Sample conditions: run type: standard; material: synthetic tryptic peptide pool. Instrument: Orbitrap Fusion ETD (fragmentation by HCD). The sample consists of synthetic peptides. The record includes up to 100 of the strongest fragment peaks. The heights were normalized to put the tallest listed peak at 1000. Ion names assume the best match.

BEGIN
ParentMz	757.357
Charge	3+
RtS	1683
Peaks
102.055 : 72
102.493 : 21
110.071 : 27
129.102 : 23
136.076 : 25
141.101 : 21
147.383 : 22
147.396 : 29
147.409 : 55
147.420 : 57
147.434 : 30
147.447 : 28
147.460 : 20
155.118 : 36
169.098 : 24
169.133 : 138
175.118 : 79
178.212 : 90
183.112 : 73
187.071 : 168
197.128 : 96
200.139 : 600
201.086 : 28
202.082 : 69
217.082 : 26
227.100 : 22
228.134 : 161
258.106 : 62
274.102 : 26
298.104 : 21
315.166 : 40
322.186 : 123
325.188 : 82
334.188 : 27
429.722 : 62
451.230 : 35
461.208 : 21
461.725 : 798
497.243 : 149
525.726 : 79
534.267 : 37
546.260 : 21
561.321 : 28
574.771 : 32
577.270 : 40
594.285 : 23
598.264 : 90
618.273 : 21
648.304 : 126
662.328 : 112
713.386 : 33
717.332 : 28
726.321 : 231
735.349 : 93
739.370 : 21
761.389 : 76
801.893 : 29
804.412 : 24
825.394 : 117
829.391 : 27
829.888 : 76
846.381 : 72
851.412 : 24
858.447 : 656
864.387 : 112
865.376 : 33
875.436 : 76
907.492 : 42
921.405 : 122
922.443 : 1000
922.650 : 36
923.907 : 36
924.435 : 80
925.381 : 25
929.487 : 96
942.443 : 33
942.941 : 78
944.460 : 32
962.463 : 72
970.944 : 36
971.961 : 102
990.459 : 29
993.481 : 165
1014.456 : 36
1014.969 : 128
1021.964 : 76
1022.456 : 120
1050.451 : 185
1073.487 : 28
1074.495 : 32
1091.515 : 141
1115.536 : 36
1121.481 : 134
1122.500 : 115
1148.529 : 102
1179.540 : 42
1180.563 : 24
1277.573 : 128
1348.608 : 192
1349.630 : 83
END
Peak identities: 102.055 immonium E | 110.071 immonium H | 141.101 internal AP-CO | 169.098 internal AP | 169.133 internal PV-CO | 175.118 y1 | 187.071 internal DA | 197.128 internal PV | 200.139 a2 | 201.086 internal EA | 217.082 internal SE | 228.134 b2 | 258.106 internal GEA | 274.102 internal DAS | 322.186 y2 | 325.188 b3 | 334.188 internal PVH | 429.722 y7-CH4SO²⁺ | 451.230 y3 | 461.725 y7²⁺ | 497.243 y8²⁺ | 534.267 y4-CH4SO | 546.260 b10²⁺ | 574.771 b11²⁺ | 577.270 internal PVHQD | 598.264 y4 | 648.304 internal PVHQDA | 662.328 y5-CH4SO | 726.321 y5 | 761.389 y6-CH4SO | 825.394 y6 | 858.447 y7-CH4SO | 875.436 b8 | 922.443 y7 | 923.907 y16²⁺ | 929.487 y8-CH4SO | 944.460 b9-H2O | 962.463 b9 | 993.481 y8 | 1021.964 y18²⁺ | 1022.456 y18²⁺ isotope | 1073.487 b10-H2O | 1074.495 b10-NH3 | 1091.515 b10 | 1115.536 y10-CH4SO | 1148.529 b11 | 1179.540 y10 | 1277.573 b12 | 1348.608 b13 | 1349.630 b13 isotope
Peptide: NLPVHQDASEGEAPVQM[Oxidation]EFR 0.99
Elemental formula: C96H148N28O34S
Share of listed intensity explained: 72%
Cleavage: one end was not made by the enzyme
Stretches of unproven order: N1-L2, H5-A8